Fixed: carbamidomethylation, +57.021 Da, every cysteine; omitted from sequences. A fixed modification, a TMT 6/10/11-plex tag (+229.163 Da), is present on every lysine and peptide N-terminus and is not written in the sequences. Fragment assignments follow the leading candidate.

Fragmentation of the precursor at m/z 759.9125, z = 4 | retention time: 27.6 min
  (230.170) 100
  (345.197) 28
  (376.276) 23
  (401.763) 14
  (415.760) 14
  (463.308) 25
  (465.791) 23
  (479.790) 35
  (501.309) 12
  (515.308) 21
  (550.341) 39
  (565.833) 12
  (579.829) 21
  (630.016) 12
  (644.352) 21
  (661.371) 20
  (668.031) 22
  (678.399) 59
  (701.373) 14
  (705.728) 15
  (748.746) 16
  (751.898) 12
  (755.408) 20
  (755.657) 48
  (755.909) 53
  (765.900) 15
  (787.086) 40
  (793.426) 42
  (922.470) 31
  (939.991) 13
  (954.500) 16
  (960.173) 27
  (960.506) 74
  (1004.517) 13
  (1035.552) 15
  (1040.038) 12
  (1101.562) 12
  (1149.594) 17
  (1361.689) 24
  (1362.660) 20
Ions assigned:
376.276  y1 +K
463.308  y2 +S
550.341  y3 +S
678.399  y4 +Q
793.426  y5 +D
922.470  y6 +E
1035.552  y7 +L
1149.594  y8 +N
939.991  y12++
1004.517  y13++ +E
1040.038  y14++ +A
345.197  b1 +D
415.760  b3++ +KQ
479.790  b4++ +Q
515.308  b5++ +A
579.829  b6++ +E
644.352  b7++ +E
701.373  b8++ +N
765.900  b9++ +E
630.016  b10+++ +K
668.031  b11+++ +N
705.728  b12+++ +L
748.746  b13+++ +E
787.086  b14+++ +D
661.371  y4-NH3
755.408  p-H2O++++
755.657  p-NH3++++
230.170  intact tag
755.909  p-NH3++++ M+1
ID: DKQQAEENEKNLEDQSSK, firm, 99%
Modified residues: only the fixed ones; Error: +0.9 ppm; Backbone bonds with an ion: 16 of 17; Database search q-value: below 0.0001; Organism: Homo sapiens; Precursor neutral mass: 3035.621 Da

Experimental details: The sample is from Homo sapiens. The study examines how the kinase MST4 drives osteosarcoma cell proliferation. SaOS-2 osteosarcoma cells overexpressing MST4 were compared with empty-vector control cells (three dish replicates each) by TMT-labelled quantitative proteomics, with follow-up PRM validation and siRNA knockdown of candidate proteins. Experimental condition: strain: SaOS-2; material: osteosarcoma cells; tmt mix: MST4 overexpression and empty vector control, three replicates each. Enzyme: trypsin. Spectra from Orbitrap Fusion, fragmentation method HCD.